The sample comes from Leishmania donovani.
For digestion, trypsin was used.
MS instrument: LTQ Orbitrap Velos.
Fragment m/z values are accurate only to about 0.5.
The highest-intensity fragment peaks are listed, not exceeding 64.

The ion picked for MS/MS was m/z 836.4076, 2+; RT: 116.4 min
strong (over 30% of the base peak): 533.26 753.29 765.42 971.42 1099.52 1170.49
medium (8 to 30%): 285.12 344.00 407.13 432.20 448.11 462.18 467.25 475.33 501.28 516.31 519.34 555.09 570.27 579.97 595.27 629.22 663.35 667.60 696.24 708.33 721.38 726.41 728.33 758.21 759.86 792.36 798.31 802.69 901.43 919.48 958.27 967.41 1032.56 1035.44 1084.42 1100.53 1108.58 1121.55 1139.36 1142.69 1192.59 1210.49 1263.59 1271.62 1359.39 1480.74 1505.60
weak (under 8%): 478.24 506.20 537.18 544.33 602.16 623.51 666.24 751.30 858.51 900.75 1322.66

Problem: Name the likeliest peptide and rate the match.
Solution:
1. ELASTAQFAGYAESAR - 99%

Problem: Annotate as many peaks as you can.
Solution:
462.18  y4
533.26  y5
696.24  y6
753.29  y7
901.43  b9-H2O
919.48  b9
971.42  y9
1099.52  y10
1100.53  y10+i
1121.55  b11-H2O
1139.36  b11
1170.49  y11
1192.59  b12-H2O
1210.49  b12
1271.62  y12
1322.66  b13-NH3